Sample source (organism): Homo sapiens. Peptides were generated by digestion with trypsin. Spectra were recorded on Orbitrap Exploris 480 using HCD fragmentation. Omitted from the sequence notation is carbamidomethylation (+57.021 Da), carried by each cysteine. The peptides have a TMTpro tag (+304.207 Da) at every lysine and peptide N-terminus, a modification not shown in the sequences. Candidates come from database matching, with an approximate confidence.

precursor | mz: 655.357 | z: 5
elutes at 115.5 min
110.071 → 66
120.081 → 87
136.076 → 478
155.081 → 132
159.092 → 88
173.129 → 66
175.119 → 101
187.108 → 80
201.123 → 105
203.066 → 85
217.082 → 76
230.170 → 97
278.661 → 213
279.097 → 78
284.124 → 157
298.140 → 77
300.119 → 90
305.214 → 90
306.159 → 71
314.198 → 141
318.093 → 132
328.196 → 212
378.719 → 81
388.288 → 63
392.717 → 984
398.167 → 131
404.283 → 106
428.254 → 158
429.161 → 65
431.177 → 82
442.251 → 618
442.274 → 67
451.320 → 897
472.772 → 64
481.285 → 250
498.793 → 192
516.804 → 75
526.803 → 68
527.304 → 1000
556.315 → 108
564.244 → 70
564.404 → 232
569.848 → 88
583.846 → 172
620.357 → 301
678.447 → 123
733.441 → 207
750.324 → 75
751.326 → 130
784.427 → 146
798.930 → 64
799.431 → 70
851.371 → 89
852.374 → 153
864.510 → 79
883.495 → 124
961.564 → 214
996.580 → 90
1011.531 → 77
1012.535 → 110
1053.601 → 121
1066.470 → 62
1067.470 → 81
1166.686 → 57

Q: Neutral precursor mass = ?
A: From (m/z − 1.00728) × 5 we get 3271.749 Da.

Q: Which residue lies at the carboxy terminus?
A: That is lysine (K).

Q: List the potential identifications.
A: HNVEVLGILSDDVETDTVAPGENLK - 99%

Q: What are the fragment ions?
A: Imm-H = 110.071, internal-PG = 155.081, internal-LS-CO = 173.129, internal-LS = 201.123, internal-SD = 203.066, internal-TD = 217.082, b_2++ = 278.661, internal-PGE = 284.124, intact tag = 305.214, internal-SDD = 318.093, b_3++ = 328.196, b_4++ = 392.717, internal-PGEN = 398.167, internal-LSDD = 431.177, b_5++ = 442.251, b_1+ = 442.274, y_1+ = 451.320, y_6-NH3++ = 472.772, y_6++ = 481.285, b_6++ = 498.793, y_7++ = 516.804, b_7++ = 527.304, b_2+ = 556.315, y_2+ = 564.404, b_8++ = 583.846, y_3+ = 678.447, b_4+ = 784.427, b_12++ = 798.930, b_12++ 13C = 799.431, y_5+ = 864.510, b_5+ = 883.495, y_6+ = 961.564, b_6+ = 996.580, b_7+ = 1053.601, b_8+ = 1166.686